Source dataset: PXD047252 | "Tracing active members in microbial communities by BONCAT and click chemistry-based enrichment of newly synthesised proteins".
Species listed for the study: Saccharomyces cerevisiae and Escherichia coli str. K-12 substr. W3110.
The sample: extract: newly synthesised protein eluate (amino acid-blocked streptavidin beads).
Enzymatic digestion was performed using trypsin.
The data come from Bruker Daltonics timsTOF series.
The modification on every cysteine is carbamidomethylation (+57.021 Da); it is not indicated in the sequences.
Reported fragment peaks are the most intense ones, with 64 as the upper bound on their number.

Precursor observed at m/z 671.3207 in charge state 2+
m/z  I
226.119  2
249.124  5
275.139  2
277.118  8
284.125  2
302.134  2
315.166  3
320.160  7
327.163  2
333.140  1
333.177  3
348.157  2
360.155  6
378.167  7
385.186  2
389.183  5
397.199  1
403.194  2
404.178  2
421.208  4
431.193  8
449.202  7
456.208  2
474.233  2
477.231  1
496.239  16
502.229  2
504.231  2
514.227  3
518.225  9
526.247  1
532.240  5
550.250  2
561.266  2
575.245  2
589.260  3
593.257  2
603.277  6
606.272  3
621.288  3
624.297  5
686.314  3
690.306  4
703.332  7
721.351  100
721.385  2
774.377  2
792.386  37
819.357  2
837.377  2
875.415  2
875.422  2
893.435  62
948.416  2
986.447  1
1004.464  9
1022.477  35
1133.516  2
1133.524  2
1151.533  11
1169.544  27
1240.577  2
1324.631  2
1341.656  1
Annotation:
y6	721.351
y8	893.435
y7	792.386
y9	1022.477
y10	1169.544
y4	496.239
y10-H2O	1151.533
internal PQYE	518.225
y9-H2O	1004.464
internal FE	277.118
b4-H2O	431.193
b4	449.202
b3	320.160
internal FET	378.167
internal FET-H2O	360.155
b6-H2O	603.277
y5	624.297
internal PQY	389.183
b5-H2O	532.240
internal FE-CO	249.124
a4	421.208
y3	333.177
b6	621.288
y3-H2O	315.166
b5	550.250
internal PQ	226.119
internal PQYEG	575.245
y11	1240.577
internal ETA	302.134
y7-H2O	774.377
internal ETA-H2O	284.125
internal AFE	348.157
y8-H2O	875.422
Likeliest peptide: TAFETAPQYEGK
Reliability: very high
Mods: none
Formula: C60H88N14O21
Calculated monoisotopic mass: 1340.6248 Da
Error: +1.5 ppm
Intensity explained: 86%
Cleavages seen: 9 of 11
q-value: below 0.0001
Precursor neutral mass: 1340.627 Da
Order not fixed by the main ion series: E10-K12